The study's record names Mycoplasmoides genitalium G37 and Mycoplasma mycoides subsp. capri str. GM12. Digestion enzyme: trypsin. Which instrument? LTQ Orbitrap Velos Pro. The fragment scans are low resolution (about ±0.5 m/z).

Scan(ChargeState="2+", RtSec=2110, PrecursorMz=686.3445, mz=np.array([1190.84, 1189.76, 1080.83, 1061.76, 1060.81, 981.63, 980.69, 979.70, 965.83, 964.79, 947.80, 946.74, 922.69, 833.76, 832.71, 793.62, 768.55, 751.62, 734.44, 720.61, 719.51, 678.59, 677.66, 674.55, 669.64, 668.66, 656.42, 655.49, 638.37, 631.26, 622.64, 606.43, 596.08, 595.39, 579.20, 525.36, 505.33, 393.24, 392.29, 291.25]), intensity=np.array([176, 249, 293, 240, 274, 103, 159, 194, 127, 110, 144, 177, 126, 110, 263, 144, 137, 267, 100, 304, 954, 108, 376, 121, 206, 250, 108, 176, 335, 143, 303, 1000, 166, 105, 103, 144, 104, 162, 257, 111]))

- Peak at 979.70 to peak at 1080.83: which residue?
  It works out to 101.13, which fits threonine (T) (residue mass 101.05).

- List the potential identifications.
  {"GAYTGEISTTMLK": 0.99}

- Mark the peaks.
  {"677.66": "prec-H2O(2+)", "622.64": "y_11(2+)", "1080.83": "y_10", "979.70": "y_9", "793.62": "y_7", "922.69": "y_8", "674.55": "b_7-H2O", "579.20": "b_6"}

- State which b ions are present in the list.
  b6.

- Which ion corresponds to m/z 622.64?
  That's y_11(2+) at m/z 622.64, in other words the last 11 residues (YTGEISTTMLK), charge 2+.

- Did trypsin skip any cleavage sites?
  There are none.

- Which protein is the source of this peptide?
  Triosephosphate isomerase (tpiA, Q6MSF2, Mycoplasma mycoides), residues 69 to 81.